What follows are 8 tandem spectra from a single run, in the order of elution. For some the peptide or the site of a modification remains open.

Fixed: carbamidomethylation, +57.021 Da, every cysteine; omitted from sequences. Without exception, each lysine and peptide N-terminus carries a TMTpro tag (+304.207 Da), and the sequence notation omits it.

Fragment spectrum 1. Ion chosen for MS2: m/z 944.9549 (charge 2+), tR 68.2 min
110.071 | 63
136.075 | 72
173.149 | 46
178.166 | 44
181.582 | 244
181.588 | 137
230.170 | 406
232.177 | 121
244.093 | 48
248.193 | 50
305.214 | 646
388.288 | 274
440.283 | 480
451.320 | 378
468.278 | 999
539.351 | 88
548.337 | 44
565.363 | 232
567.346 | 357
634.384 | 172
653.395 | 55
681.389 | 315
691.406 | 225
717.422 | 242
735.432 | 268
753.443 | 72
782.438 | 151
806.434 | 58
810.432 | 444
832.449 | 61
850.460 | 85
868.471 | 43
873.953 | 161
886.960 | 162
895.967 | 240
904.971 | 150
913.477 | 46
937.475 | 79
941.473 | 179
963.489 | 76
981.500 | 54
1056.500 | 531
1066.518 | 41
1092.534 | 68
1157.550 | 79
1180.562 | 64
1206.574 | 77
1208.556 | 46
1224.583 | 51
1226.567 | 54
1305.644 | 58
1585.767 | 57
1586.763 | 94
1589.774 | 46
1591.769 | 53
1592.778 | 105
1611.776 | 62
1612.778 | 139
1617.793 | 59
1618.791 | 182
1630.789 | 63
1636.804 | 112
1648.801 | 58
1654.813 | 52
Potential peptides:
1) YVNEMDTS[+79.9663]NK - 99%
Error: +0.9 ppm; Protein's organism: Plasmodium falciparum; Neutral mass: 1887.895 Da; Order not fixed by the main ion series: none
Labelled peaks:
y1 +K 451.320
y2 +N 565.363
b1 +Y 468.278
b2 +V 567.346
b3 +N 681.389
b4 +E 810.432
b5 +M 941.473
b6 +D 1056.500
b7 +T 1157.550
y2-NH3 548.337
y3-H3PO4 634.384
y4-H3PO4 735.432
y5-H3PO4 850.460
y6-H3PO4 981.500
y8-H3PO4 1224.583
b8-H3PO4 1226.567
a1 440.283
a2 539.351
a3 653.395
a4 782.438
a5 913.477
prec-H3PO4^2 895.967
NE internal 244.093
immonium Y 136.075
cleaved tag 305.214

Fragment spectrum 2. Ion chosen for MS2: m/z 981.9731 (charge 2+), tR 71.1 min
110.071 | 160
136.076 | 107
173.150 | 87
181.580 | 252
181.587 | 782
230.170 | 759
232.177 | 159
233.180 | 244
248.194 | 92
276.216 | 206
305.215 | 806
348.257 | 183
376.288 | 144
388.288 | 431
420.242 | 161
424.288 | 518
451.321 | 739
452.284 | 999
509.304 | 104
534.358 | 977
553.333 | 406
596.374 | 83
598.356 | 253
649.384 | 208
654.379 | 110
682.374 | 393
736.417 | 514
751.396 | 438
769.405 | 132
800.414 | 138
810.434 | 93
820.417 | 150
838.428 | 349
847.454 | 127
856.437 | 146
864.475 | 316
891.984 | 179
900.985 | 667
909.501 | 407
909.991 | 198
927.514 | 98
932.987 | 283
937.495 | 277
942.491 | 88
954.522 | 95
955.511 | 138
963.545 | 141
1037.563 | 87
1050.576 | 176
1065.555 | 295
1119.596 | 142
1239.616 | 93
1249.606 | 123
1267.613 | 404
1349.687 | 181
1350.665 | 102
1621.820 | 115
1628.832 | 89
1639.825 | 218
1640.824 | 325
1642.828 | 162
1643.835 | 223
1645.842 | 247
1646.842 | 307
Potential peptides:
1) FTESSVQS[+79.9663]DM[+15.9949]K - 60%
2) FTESS[+79.9663]VQSDM[+15.9949]K - 35%
The peaks do not settle the modification site.
Protein's organism: Plasmodium falciparum; Neutral mass: 1961.932 Da
Labelled peaks for the first candidate:
y1 +K 451.321
y2 +M[+15.9949] 598.356
b1 +F 452.284
b2 +T 553.333
b3 +E 682.374
b4 +S 769.405
b5 +S 856.437
b6 +V 955.511
y2-CH4SO 534.358
y3-CH4SO 649.384
b4-H2O 751.396
b5-H2O 838.428
b6-H2O 937.495
b7-H2O 1065.555
b9-H3PO4 1267.613
a1 424.288
a3 654.379
a6 927.514
prec-H3PO4^2 932.987
cleaved tag 305.215

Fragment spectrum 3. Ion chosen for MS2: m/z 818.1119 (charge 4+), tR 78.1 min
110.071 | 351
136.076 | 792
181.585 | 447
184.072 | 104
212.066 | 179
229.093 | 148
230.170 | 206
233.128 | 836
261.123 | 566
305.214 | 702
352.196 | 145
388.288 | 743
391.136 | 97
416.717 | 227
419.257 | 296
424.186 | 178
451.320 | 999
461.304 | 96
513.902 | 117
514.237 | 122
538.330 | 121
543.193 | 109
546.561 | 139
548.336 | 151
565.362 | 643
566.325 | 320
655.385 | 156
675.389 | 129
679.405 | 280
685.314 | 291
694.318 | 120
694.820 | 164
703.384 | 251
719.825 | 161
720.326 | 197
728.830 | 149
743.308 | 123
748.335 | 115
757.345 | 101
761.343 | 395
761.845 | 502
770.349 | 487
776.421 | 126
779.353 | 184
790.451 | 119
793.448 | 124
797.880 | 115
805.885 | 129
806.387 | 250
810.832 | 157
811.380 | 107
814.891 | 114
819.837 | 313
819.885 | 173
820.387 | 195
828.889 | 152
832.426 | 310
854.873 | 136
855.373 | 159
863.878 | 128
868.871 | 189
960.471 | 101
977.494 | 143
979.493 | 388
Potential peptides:
1) NFHEFSS[+79.9663]HDS[+79.9663]TVPYYSNNNNK - 15%
2) NFHEFSS[+79.9663]HDST[+79.9663]VPYYSNNNNK - 10%
3) NFHEFSS[+79.9663]HDSTVPYYS[+79.9663]NNNNK - 10%
4) NFHEFSS[+79.9663]HDSTVPY[+79.9663]YSNNNNK - 10%
The peaks do not settle the modification site.
Neutral mass: 3268.418 Da
Labelled peaks for the first candidate:
y1 +K 451.320
y2 +N 565.362
y3 +N 679.405
y4 +N 793.448
b1 +N 419.257
b2 +F 566.325
b3 +H 703.384
b3^2 352.196
b4 +E 832.426
b4^2 416.717
b5 +F 979.493
b9^2 743.308
y2-NH3 548.336
y4-NH3 776.421
y6-NH3 977.494
b9-H3PO4^2 694.318
a2 538.330
a3 675.389
PYY internal 424.186
immonium H 110.071
immonium Y 136.076
cleaved tag 305.214
b9-H3PO4^2+i 694.820

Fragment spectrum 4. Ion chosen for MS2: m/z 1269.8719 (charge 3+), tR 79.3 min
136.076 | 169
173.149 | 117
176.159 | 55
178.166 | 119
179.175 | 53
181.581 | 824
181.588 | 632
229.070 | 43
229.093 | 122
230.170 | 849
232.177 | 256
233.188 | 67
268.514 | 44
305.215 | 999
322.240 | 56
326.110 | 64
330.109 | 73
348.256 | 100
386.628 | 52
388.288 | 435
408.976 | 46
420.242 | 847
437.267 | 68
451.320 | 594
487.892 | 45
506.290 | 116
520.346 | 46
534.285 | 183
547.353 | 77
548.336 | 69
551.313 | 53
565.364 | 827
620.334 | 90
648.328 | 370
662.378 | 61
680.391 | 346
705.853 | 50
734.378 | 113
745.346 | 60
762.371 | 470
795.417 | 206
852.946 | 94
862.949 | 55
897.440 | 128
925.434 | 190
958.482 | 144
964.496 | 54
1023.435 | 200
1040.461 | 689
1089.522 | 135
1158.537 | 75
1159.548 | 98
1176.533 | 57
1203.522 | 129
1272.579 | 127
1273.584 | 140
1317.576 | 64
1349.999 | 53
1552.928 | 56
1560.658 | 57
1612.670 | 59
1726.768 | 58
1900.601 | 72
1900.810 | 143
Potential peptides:
1) DNNNYDYNENS[+79.9663]YDKNS[+79.9663]MYDDNK - 60%
2) DNNNYDYNENSY[+79.9663]DKNS[+79.9663]MYDDNK - 35%
The peaks do not settle the modification site.
Protein's organism: Plasmodium falciparum; Neutral mass: 3806.594 Da
Labelled peaks for the first candidate:
y1 +K 451.320
y2 +N 565.364
y3 +D 680.391
y4 +D 795.417
y5 +Y 958.482
y6 +M 1089.522
b1 +D 420.242
b2 +N 534.285
b3 +N 648.328
b4 +N 762.371
b5 +Y 925.434
b6 +D 1040.461
b7 +Y 1203.522
b8 +N 1317.576
b10 +EN 1560.658
y2-H2O 547.353
y2-NH3 548.336
y3-H2O 662.378
y7-H3PO4 1158.537
y8-H3PO4 1272.579
y9-H3PO4^2 852.946
b4-NH3 745.346
b6-NH3 1023.435
a2 506.290
a3 620.334
a4 734.378
a5 897.440
NN internal 229.093
immonium Y 136.076
cleaved tag 305.215
y7-H3PO4+i 1159.548
y8-H3PO4+i 1273.584

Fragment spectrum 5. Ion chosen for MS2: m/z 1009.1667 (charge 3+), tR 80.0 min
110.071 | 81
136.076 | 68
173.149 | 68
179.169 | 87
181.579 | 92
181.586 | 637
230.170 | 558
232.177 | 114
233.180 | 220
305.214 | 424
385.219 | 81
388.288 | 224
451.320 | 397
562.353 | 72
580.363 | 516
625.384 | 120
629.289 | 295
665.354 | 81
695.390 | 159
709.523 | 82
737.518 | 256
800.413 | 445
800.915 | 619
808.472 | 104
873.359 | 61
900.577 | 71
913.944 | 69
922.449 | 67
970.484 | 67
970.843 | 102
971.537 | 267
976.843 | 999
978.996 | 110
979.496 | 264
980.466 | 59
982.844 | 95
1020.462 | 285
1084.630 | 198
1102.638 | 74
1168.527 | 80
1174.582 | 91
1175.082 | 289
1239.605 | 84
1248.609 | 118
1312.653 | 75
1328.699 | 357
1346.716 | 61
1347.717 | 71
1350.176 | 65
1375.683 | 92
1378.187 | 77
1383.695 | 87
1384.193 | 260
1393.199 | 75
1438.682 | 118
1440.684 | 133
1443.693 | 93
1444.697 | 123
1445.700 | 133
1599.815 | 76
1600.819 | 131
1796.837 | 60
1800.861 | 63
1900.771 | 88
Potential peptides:
1) KYS[+79.9663]DEDIRDEDYIDEK - 99%
Error: -0.1 ppm; Protein's organism: Plasmodium falciparum; Neutral mass: 3024.478 Da; Order not fixed by the main ion series: S3-D4, E5-D6, I7-D11
Labelled peaks:
y1 +K 451.320
y2 +E 580.363
y3 +D 695.390
y4 +I 808.472
y5 +Y 971.537
y10 1599.815
y10^2 800.413
y12^2 +ED 922.449
b1 +K 737.518
b2 +Y 900.577
y2-H2O 562.353
b4-H3PO4 1084.630
b6-H3PO4 1328.699
b11-H3PO4^2 978.996
b14-H3PO4^2 1174.582
a1 709.523
DIR internal 385.219
immonium Y 136.076
cleaved tag 305.214
y10^2+i 800.915
y10+i 1600.819

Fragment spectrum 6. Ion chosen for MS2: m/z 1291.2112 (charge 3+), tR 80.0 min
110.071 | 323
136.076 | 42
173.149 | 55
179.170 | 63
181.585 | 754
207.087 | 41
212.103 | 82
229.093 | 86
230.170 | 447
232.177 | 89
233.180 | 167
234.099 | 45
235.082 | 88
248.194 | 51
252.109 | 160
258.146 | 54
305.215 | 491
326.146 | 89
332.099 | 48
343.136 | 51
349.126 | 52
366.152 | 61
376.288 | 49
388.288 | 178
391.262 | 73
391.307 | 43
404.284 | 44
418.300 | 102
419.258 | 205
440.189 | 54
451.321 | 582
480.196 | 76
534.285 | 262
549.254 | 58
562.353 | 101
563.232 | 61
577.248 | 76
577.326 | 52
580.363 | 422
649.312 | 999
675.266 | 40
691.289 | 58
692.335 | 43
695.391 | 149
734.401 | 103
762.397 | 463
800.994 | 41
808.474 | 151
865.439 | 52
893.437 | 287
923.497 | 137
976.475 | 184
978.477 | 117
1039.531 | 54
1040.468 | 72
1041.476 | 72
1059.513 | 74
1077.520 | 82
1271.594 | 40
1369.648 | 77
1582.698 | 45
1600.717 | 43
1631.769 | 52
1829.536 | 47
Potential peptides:
1) NDDIMM[+15.9949]T[+79.9663]PNNNHNNNTEDFSDDDLDEK - 45%
2) NDDIMM[+15.9949]TPNNNHNNNTEDFS[+79.9663]DDDLDEK - 45%
The peaks do not settle the modification site.
Protein's organism: Plasmodium falciparum; Neutral mass: 3870.612 Da
Labelled peaks for the first candidate:
y1 +K 451.321
y2 +E 580.363
y3 +D 695.391
y4 +L 808.474
y5 +D 923.497
b1 +N 419.258
b2 +D 534.285
b3 +D 649.312
b4 +I 762.397
b5 +M 893.437
b6 +M[+15.9949] 1040.468
y2-H2O 562.353
y9-H2O 1369.648
b6-CH4SO 976.475
a1 391.262
a4 734.401
a5 865.439
PN internal 212.103
NN internal 229.093
NH internal 252.109
PNN internal 326.146
NNN internal 343.136
NNH internal 366.152
PNNN internal 440.189
NNNH internal 480.196
PNNNH internal 577.248
PNNNHN internal 691.289
immonium H 110.071
cleaved tag 305.215
b6+i 1041.476

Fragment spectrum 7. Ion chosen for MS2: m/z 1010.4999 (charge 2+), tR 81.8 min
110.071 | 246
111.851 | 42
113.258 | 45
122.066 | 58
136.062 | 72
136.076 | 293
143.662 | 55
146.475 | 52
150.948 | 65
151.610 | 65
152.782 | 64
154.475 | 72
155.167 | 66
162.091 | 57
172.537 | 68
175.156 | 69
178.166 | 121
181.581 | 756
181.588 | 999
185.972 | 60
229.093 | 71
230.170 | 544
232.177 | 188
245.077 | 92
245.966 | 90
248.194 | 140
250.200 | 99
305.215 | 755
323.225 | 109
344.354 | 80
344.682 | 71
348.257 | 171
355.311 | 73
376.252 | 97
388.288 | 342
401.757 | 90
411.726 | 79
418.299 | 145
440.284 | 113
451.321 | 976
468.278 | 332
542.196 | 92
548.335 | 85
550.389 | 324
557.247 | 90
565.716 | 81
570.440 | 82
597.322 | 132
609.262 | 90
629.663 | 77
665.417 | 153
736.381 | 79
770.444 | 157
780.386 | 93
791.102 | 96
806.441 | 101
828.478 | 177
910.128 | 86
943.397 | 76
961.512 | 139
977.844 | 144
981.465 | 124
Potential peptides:
1) YENS[+79.9663]SNIYDVK - 65%
2) YENSS[+79.9663]NIYDVK - 30%
The peaks do not settle the modification site.
Protein's organism: Plasmodium falciparum; Neutral mass: 2018.985 Da
Labelled peaks for the first candidate:
y1 +K 451.321
y2 +V 550.389
y3 +D 665.417
y4 +Y 828.478
b1 +Y 468.278
b2 +E 597.322
b4-H3PO4 780.386
b6-H3PO4 981.465
a1 440.284
prec-H3PO4^2 961.512
immonium Y 136.076
cleaved tag 305.215

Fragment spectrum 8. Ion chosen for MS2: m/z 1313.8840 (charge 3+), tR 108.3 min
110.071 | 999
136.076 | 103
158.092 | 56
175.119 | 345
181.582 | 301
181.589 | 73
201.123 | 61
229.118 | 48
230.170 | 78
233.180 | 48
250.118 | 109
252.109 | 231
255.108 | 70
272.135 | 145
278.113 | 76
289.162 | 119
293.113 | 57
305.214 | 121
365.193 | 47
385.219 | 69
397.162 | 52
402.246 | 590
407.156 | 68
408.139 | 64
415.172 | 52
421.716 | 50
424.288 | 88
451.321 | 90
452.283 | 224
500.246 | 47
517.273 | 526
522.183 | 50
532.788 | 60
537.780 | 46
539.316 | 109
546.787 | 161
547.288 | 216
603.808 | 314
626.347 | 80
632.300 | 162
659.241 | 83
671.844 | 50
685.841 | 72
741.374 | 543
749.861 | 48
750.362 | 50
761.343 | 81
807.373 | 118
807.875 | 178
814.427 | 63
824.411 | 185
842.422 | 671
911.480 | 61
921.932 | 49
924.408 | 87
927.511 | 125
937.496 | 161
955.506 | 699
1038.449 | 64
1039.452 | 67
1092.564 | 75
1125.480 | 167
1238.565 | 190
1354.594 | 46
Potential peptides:
1) FSSDTLHNYEDIDS[+79.9663]TESTCDLSNYEDDLNR - 35%
2) FSSDTLHNYEDIDSTES[+79.9663]TCDLSNYEDDLNR - 30%
3) FSSDTLHNYEDIDSTEST[+79.9663]CDLSNYEDDLNR - 15%
4) FSSDTLHNYEDIDST[+79.9663]ESTCDLSNYEDDLNR - 15%
The peaks do not settle the modification site.
Protein's organism: Plasmodium falciparum; Neutral mass: 3938.630 Da
Labelled peaks for the first candidate:
y1 +R 175.119
y2 +N 289.162
y3 +L 402.246
y4 +D 517.273
y5 +D 632.300
y6 +E 761.343
y7 +Y 924.408
y8 +N 1038.449
y9 +S 1125.480
y10 +L 1238.565
b1 +F 452.283
b2 +S 539.316
b3 +S 626.347
b4 +D 741.374
b5 +T 842.422
b6 +L 955.506
b7 +H 1092.564
b7^2 546.787
b8^2 +N 603.808
b10^2 +YE 749.861
b11^2 +D 807.373
y1-NH3 158.092
y2-NH3 272.135
y3-NH3 385.219
y4-NH3 500.246
b5-H2O 824.411
b6-H2O 937.496
b7-H2O^2 537.780
a1 424.288
a5 814.427
a6 927.511
LS internal 201.123
DI internal 229.118
NY-CO internal 250.118
HN internal 252.109
NY internal 278.113
YE internal 293.113
LHN internal 365.193
NYE internal 407.156
YED internal 408.139
HNY internal 415.172
NYED internal 522.183
immonium H 110.071
immonium Y 136.076
cleaved tag 305.214
b7^2+i 547.288
b10^2+i 750.362
b11^2+i 807.875
y8+i 1039.452

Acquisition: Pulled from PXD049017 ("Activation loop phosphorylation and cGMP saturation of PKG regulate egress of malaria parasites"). The specimen is from Plasmodium falciparum 3D7. Conditions of this sample: strain: 3D7; material: schizonts; treatment: compound 2 for 2 h then washout for 15 min; extract: phosphopeptides (SMOAC TiO2 and Fe-NTA), high pH reversed-phase fraction; tmt mix: PKG-GFP control, pkg T695A and pkg T695E lines (rapamycin treated), 3 biological x 2 technical replicates; fraction: 4. The peptides result from digestion with trypsin. Acquisition: HCD on Orbitrap Eclipse.